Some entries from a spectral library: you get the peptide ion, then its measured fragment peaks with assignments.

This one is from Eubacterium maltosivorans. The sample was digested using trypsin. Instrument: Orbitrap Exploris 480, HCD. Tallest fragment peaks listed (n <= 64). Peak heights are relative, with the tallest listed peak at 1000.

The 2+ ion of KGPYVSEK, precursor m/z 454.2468
[101.107,74] [a1]
[129.102,869] [y1-H2O]
[129.115,29]
[130.086,167] [y1-NH3]
[137.069,30]
[141.102,52]
[147.113,251] [y1]
[155.081,39] [internal GP]
[159.786,29]
[186.123,80] [b2]
[203.826,29]
[258.146,63] [y2-H2O]
[261.123,63] [internal PY]
[275.682,63]
[276.155,49] [y2]
[318.144,95] [internal GPY]
[360.189,36] [internal PYV]
[361.690,236] [y6(2+)]
[363.187,210] [y3]
[389.217,115]
[417.211,55] [internal GPYV]
[436.734,32]
[437.227,45]
[445.239,90] [p-H2O(2+)]
[445.734,359] [p-NH3(2+)]
[462.257,133] [y4]
[545.306,49] [b5]
[625.319,71] [y5]
[632.337,68] [b6]
[722.371,357] [y6]
[761.380,157] [b7]
[779.393,1000] [y7]
[789.373,51]
Certainty: secure

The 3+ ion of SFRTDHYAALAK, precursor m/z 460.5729
[104.853,253]
[129.102,559] [y1-H2O]
[130.086,548] [y1-NH3]
[136.076,542] [immonium Y]
[147.113,307] [y1]
[218.148,381] [y2]
[297.878,260]
[358.678,625]
[473.307,322] [y5]
[489.724,880] [b8(2+)]
[525.245,1000] [b9(2+)]
[607.280,362] [b5]
[744.346,400] [b6]
[1220.565,258]
Certainty: secure